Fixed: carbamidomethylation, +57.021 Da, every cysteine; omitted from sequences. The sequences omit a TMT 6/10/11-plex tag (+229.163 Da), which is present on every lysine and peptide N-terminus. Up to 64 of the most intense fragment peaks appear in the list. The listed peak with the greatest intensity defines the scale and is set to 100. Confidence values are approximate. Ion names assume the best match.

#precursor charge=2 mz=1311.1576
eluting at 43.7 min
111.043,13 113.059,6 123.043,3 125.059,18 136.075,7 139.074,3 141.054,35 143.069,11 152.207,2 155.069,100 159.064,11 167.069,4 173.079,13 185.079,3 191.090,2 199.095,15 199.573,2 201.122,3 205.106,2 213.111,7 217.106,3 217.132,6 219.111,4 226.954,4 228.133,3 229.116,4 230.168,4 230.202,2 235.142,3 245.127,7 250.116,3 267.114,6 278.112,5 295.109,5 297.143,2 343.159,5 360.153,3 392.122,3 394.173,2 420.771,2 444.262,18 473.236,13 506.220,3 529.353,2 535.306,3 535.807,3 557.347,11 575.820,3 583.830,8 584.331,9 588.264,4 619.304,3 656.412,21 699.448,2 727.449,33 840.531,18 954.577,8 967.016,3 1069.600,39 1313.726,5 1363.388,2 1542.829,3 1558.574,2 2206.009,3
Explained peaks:
- b2+ +VD, 444.262
- b3+ +I, 557.347
- b4+ +V, 656.412
- b5+ +A, 727.449
- b6+ +I, 840.531
- b7+ +N, 954.577
- b8+ +D, 1069.600
- b10+ +PF, 1313.726
- a3+, 529.353
- IND internal, 343.159
- DPF internal, 360.153
- YMV internal, 394.173
- DPFI internal, 473.236
- DLNY internal, 506.220
- imm(Y), 136.075
- cleaved tag, 230.168
Peptide candidates:
1. VDIVAINDPFIDLNYMVYMF [0.90]
Precursor mass error: -5.9 ppm
Bond coverage: 8 of 19
Order taken from the database: V1-D2, P9-F10, I11-F20

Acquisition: Digestion protease: trypsin. The fragments were produced by HCD.